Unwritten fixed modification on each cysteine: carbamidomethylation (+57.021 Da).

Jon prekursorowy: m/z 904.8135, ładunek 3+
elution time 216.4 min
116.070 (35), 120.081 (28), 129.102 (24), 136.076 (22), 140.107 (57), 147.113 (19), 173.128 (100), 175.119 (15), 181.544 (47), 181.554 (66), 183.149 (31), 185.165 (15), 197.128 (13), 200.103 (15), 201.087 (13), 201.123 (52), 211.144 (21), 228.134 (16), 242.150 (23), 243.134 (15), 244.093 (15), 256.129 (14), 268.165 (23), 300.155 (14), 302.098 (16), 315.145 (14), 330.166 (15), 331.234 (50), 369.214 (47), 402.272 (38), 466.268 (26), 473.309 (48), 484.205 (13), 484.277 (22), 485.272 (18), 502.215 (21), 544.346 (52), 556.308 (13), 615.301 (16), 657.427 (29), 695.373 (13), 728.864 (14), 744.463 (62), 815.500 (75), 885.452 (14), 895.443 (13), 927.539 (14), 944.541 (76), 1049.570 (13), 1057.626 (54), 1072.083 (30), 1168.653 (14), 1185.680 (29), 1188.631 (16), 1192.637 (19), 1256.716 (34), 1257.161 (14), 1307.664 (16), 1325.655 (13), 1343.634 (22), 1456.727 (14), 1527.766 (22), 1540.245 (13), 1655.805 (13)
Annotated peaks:
147.113  y1
331.234  y2
402.272  y3
473.309  y4
544.346  y5
657.427  y6
744.463  y7
815.500  y8
944.541  y9
1057.626  y10
1185.680  y11
1256.716  y12
927.539  y17++
1049.570  y19++
201.123  b2
330.166  b3
502.215  b5
615.301  b6
1343.634  b12
1456.727  b13
728.864  b13++
1527.766  b14
1655.805  b15
129.102  y1-H2O
1168.653  y11-NH3
484.205  b5-H2O
173.128  a2
200.103  internal-AQ
201.087  internal-EA
242.150  internal-QI
243.134  internal-LE
244.093  internal-DQ
300.155  internal-LEG
302.098  internal-EGD
485.272  internal-LKDQ
Leading candidate: SLEGDLEDLKDQIAQLEASLAAAK[+56.0262]K
How sure: probable, 90%
Other possibilities: n/a
Chemical formula: C117H198N30O43; Bonds covered: 18 of 24; Observed mass: 2711.419 Da

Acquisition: Species listed for the study: Escherichia coli and Homo sapiens. Cleaved with trypsin. The instrument was Orbitrap Eclipse, and the fragmentation method was HCD.